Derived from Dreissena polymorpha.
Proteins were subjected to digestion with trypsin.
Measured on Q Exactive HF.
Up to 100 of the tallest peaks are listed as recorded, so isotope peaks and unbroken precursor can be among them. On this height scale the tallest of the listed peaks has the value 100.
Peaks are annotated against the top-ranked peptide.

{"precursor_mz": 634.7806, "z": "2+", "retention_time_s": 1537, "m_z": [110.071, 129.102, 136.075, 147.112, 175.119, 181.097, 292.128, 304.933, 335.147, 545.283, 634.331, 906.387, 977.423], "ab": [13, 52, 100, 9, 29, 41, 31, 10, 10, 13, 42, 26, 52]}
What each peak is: 136.08 Imm-Y, 175.12 y1, 292.13 b2, 335.15 y2, 545.28 y4, 906.39 y7, 977.42 y8
Top hit: YQASNC[Carbamidomethyl]PIC[Carbamidomethyl]R 0.99
PTMs: carbamidomethylation on C6 and carbamidomethylation on C9
Elemental formula: C51H81N17O17S2
Calculated monoisotopic mass: 1267.5438 Da
Precursor mass error: +2.3 ppm
Backbone bonds with an ion: 5 of 9
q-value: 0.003
Protein match: RING-type E3 ubiquitin transferase (DPMN_026627, A0A9D4RCX1)
Species: Dreissena polymorpha
Residues whose order the peaks leave open: Y1-Q2, S4-C6, P7-I8